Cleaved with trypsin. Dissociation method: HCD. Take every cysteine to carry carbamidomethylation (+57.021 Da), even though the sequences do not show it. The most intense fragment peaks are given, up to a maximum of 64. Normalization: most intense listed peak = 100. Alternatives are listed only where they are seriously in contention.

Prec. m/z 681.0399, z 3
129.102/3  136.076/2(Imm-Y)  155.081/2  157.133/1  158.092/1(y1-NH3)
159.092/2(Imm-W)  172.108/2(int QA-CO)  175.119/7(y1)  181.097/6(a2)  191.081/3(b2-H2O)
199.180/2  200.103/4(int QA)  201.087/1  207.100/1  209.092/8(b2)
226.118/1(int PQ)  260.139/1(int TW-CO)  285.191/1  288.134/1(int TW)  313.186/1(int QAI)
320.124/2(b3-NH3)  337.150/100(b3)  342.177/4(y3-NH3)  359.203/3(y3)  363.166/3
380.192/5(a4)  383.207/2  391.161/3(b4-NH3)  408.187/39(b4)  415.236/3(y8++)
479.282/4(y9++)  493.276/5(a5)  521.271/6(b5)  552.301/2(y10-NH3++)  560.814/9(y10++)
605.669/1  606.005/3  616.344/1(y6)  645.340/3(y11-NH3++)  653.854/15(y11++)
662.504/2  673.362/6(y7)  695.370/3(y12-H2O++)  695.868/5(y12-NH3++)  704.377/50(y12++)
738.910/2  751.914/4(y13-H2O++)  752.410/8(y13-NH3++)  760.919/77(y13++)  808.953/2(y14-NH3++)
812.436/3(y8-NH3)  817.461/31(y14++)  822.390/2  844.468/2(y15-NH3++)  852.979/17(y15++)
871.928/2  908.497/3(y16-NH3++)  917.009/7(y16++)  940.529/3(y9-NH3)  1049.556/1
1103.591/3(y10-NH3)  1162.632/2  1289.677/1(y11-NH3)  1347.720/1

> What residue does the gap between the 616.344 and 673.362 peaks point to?
The two peaks differ by 57.018; this matches glycine (G), residue mass 57.021.

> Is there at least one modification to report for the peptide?
Yes, report cyclisation to pyroglutamate on the N-terminus.

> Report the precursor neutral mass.
The value is 2040.098 Da, the product of (m/z − 1.00728) and 3.

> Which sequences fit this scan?
(-17.03)-QPQAIITWYKRGGSLPSR
Confidence in the match: firm, 99%

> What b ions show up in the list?
b2, b3, b4 and b5.